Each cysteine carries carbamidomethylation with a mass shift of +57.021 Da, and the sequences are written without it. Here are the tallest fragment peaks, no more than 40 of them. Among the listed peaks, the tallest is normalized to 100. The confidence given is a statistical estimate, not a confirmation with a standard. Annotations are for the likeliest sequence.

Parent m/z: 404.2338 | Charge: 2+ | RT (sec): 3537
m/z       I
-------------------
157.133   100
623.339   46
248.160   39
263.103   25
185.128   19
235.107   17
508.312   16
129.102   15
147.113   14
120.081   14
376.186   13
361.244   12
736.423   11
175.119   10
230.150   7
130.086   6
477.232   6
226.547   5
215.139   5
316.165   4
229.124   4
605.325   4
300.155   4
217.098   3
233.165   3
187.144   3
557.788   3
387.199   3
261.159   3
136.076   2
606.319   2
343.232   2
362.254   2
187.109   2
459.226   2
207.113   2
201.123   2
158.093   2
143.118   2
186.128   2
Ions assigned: 147.113: y1 +K; 248.160: y2 +T; 361.244: y3 +L; 508.312: y4 +F; 623.339: y5 +D; 736.423: y6 +L; 185.128: b2 +AL; 300.155: b3 +D; 129.102: y1-H2O; 130.086: y1-NH3; 230.150: y2-H2O; 343.232: y3-H2O; 605.325: y5-H2O; 606.319: y5-NH3; 157.133: a2; 187.144: int. LT-CO; 215.139: int. LT; 233.165: int. FL-CO; 235.107: int. DF-CO; 261.159: int. FL; 263.103: int. DF; 376.186: int. LDF; 477.232: int. DFLT; 120.081: immonium F
Proposed peptides:
1. ALDFLTK | very strong, 99%
Modified residues: none
Formula: C38H62N8O11
Monoisotopic mass: 806.4538 Da
Mass error: -0.9 ppm
Explained intensity: 89%
Cleavages seen: 6 of 6
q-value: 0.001
Protein: Maltose-binding periplasmic protein (Ferpe_0984, H9UC51)
Protein's organism: Fervidobacterium pennivorans
Residues the ladder does not order: none

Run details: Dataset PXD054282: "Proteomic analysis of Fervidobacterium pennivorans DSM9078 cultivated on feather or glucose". The analysed material came from Fervidobacterium pennivorans DSM 9078. Sample details: strain: DSM 9078; genome: CP003260. Digestion: trypsin. The experiment used Orbitrap Exploris 480 as its mass spectrometer.